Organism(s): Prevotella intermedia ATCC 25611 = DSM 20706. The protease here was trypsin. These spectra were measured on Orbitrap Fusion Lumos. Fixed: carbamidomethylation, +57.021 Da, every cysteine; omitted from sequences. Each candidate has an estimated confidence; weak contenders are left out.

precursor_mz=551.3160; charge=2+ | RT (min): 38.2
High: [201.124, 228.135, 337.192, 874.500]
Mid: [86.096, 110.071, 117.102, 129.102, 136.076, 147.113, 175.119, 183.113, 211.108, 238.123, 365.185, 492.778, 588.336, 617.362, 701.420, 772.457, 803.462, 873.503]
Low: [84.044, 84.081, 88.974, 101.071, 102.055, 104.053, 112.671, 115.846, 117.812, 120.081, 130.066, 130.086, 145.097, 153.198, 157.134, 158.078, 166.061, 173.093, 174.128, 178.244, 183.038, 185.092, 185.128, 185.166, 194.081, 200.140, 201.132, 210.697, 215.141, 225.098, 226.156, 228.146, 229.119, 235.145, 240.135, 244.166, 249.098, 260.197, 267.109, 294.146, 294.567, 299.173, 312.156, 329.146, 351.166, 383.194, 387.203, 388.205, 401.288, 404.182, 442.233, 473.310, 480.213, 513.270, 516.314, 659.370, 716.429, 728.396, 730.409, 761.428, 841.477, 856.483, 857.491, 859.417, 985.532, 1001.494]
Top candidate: VQASVTDLIR 99%
Modifications: none | Observed mass: 1100.617 Da | Residues the ladder does not order: V1-Q2
Peaks accounted for: 175.119 is y1; 401.288 is y3; 516.314 is y4; 617.362 is y5; 716.429 is y6; 803.462 is y7; 874.500 is y8; 228.135 is b2; 299.173 is b3; 856.483 is y8-H2O; 985.532 is y9-NH3; 492.778 is y9-H2O 2+; 211.108 is b2-NH3; 200.140 is a2; 84.044 is immonium Q-NH3; 86.096 is immonium L/I; 101.071 is immonium Q; 857.491 is y8-H2O M+1
Likely also present: EVTAIDNVLK (2+), giving 147.113 is y1; 229.119 is b2; 260.197 is y2; 473.310 is y4; 588.336 is y5; 701.420 is y6; 772.457 is y7; 873.503 is y8